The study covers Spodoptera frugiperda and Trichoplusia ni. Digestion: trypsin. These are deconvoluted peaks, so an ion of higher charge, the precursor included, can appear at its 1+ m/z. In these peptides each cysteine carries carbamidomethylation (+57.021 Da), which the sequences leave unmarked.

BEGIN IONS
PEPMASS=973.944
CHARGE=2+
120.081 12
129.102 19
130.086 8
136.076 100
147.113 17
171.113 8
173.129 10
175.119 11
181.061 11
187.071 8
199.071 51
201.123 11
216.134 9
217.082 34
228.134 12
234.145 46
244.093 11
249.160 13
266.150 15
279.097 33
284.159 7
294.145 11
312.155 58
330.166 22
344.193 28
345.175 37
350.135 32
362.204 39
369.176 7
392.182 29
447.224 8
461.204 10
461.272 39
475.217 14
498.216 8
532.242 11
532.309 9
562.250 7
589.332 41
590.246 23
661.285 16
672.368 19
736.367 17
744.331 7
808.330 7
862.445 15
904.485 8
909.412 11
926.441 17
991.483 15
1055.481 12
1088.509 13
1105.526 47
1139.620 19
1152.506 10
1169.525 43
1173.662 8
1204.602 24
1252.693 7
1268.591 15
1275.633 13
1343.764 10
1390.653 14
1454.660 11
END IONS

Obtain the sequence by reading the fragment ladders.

Precursor neutral mass is 1945.873 Da (m/z 973.944, charge state 2+).

Here is the y series, read from the C-terminus and starting from water plus a proton (19.018):
y1 147.113: +128.095 = K
y2 234.145: +87.032 = S
y3 362.204: +128.059 = Q
y4 461.272: +99.068 = V
y5 532.309: +71.037 = A
y6 589.332: +57.023 = G
y7 736.367: +147.035 = M(+15.99)
y8 926.441: +190.074 = W(+3.99)
y9 1055.481: +129.040 = E
y10 1169.525: +114.044 = N
y11 1268.591: +99.066 = V
y? 1454.660: +186.069 = possibly W, or A + D, or E + G (order not shown)
From the final y ion to the whole peptide (MH+): 492.22 = an unresolved gap

Series: b; read from: N-terminus; start: a proton (1.007):
b2 217.082: +216.075 = possibly D + T, or E + S (order not shown)
b3 330.166: +113.084 = L/I

Given the precursor mass, the b ion at 330.166 and the y ion at 1454.660 break bonds that are 163.06 apart: Y

From these steps alone: [216.075 Da]LY[186.069 Da]VNEW(kyn)M(ox)GAVQSK. Read L as L or I.

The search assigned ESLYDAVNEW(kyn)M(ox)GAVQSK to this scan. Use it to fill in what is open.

ES weighs 216.075, for the gap of 216.075.
DA weighs 186.064, for the gap of 186.069.
Peptide mass: 1945.873 Da (calculated).

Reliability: highly likely, 90%
Peak annotations:
ion	m/z
y1-H2O	129.102
y1-NH3	130.086
imm. Y	136.076
y1	147.113
int. AV	171.113
int. SL-CO	173.129
int. DA	187.071
b2-H2O	199.071
int. SL	201.123
y2-H2O	216.134
b2	217.082
int. VQ	228.134
y2	234.145
int. NE	244.093
int. YD	279.097
b3-H2O	312.155
b3	330.166
y3-H2O	344.193
y3-NH3	345.175
int. YDA	350.135
y3	362.204
int. LYD	392.182
y4	461.272
b4-H2O	475.217
y5	532.309
y6	589.332
b5-H2O	590.246
b6-H2O	661.285
y7-CH4SO	672.368
y7	736.367
y8-CH4SO	862.445
y8	926.441
y9-CH4SO	991.483
y9	1055.481
y10-CH4SO	1105.526
y10-NH3	1152.506
y10	1169.525
y11-CH4SO	1204.602
y11	1268.591
y12-CH4SO	1275.633
y13-CH4SO	1390.653
y13	1454.660